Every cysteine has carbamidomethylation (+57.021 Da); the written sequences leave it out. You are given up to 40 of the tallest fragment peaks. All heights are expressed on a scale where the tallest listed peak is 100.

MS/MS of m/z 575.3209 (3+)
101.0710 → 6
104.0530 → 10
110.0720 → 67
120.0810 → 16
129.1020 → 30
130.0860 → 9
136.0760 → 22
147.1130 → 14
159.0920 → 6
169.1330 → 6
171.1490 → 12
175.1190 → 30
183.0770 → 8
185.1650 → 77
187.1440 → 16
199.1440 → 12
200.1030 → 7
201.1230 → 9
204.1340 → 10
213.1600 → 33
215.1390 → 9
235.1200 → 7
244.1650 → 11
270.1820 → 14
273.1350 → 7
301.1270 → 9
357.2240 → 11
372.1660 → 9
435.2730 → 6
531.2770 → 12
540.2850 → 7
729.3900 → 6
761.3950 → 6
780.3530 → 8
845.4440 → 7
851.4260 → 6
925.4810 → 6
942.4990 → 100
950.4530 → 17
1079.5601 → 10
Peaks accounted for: 942.4990 y8, 185.1650 a2, 110.0720 imm. H, 213.1600 b2, 175.1190 y1, 136.0760 imm. Y, 270.1820 VVA internal, 199.1440 VV internal, 531.2770 y9-H2O 2+, 171.1490 VV-CO internal, 1079.5601 y9, 301.1270 YH internal, 372.1660 AYH internal, 273.1350 YH-CO internal, 845.4440 y7, 540.2850 y9 2+, 235.1200 HP internal, 925.4810 y8-NH3
Candidate: VIVVAYHPSNNE[Methyl]LVR, 0.35
Observed mass: 1722.941 Da

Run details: Sample: Neurospora crassa. Conditions of this sample: strain: FGSC 2489; genotype: wild type; medium: Vogel's salts, pre-grown on 2% sucrose; treatment: glucomannodextrins; dose: 2 mM; time: 2 minute. Digestion protease: trypsin. The measurements were made on Q Exactive.